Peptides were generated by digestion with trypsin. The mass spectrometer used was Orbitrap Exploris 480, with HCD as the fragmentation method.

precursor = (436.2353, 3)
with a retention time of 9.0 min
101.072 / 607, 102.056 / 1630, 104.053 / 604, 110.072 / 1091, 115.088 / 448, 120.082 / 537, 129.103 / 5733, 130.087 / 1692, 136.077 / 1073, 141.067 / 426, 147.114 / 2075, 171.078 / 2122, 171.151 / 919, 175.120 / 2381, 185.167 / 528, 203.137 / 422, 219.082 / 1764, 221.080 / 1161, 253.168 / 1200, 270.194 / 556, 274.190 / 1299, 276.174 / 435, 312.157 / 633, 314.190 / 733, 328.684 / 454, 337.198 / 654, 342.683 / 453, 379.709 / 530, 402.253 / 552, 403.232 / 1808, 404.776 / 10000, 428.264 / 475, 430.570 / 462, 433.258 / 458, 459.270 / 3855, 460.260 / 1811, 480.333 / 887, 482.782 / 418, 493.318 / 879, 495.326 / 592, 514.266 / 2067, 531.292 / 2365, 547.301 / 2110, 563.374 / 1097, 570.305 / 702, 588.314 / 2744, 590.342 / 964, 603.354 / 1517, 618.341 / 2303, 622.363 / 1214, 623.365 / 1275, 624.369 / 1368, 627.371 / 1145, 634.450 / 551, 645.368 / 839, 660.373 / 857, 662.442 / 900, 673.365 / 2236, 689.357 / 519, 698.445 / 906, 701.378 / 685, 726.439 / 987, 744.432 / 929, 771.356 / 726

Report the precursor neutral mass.
Computed: 1305.684 Da. Method: (m/z − 1.00728) × 3.

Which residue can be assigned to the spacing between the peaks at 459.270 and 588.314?
The separation is 129.044, consistent with glutamate (E) at residue mass 129.043.

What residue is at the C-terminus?
Arginine, R.

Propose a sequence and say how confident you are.
RYINATEGGAVR
Match probability: 98%

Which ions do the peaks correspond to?
102.056 = Imm-E; 136.077 = Imm-Y; 175.120 = y_1; 274.190 = y_2; 402.253 = y_4; 433.258 = b_3; 459.270 = y_5; 547.301 = b_4; 570.305 = y_6-18; 588.314 = y_6; 590.342 = a_5; 618.341 = b_5; 689.357 = y_7; 701.378 = b_6-18

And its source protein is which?
6-hydroxymethylpterin diphosphokinase MptE-like (DEACI_2056, A0A8S0WI92), residues 442 to 453.

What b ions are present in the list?
b3, b4 and b5.

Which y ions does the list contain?
y1, y2, y4, y5, y6 and y7.